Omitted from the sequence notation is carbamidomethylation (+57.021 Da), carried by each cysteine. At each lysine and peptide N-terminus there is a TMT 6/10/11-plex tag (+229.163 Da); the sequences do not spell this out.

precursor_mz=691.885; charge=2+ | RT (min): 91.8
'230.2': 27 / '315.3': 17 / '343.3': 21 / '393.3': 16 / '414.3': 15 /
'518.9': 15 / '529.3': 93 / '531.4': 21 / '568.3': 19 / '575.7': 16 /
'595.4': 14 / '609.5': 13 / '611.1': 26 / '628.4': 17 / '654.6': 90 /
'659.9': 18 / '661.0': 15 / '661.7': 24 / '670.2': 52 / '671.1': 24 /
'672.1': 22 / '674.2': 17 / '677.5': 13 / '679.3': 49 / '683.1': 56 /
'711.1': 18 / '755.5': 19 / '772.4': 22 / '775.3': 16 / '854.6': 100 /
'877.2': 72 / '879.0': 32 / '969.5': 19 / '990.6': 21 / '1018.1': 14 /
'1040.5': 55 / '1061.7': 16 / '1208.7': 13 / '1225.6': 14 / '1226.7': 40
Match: IAN(deam)VFTNAFR
Match probability: 99%
Alternative assignments: n/a
Intensity explained: 42% | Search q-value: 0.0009 | Protein match: Myeloperoxidase (MPO, P05164) | Observed mass: 1381.755 Da | Residues the ladder does not order: T6-N7
Fragment matches: 393.3: y3 | 755.5: y6 | 854.6: y7 | 969.5: y8 | 1040.5: y9 | 343.3: b1 | 414.3: b2 | 529.3: b3 | 628.4: b4 | 775.3: b5 | 990.6: b7 | 1061.7: b8 | 1208.7: b9 | 315.3: a1 | 683.1: precursor-H2O²⁺

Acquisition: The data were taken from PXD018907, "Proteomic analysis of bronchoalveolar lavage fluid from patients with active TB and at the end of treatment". Sampled organism(s): Homo sapiens. Recorded for this sample: material: bronchoalveolar lavage fluid supernatant; mixed groups: active TB pretreatment and end of treatment in one TMT set; extract: albumin and IgG depleted, C18 StageTip fractionated peptides; fraction: fraction 8. For digestion, trypsin was used. Instrument: Orbitrap Fusion Lumos; fragmentation: CID. Expect fragment mass errors of up to 0.5 m/z.